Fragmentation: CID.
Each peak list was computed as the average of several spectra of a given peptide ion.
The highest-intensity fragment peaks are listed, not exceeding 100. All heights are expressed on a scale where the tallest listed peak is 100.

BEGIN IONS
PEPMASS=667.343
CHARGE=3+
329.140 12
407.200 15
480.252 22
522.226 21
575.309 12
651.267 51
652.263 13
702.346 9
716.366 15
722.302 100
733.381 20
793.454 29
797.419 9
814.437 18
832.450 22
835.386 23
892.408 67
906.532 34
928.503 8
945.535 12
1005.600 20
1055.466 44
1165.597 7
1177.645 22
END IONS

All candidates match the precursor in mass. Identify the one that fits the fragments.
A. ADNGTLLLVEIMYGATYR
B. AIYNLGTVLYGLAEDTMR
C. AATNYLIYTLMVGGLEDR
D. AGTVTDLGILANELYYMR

B. Looking at matched b and y ions, we get 0 for A, 12 for B, 0 for C and 0 for D.

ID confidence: very strong, 99%
Ion assignments:
407.200 y3
522.226 y4
651.267 y5
722.302 y6
835.386 y7
892.408 y8
1055.466 y9
575.309 b5
733.381 b7
832.450 b8
945.535 b9
1165.597 b11
814.437 b8-H2O
928.503 b9-NH3
652.263 y5 isotope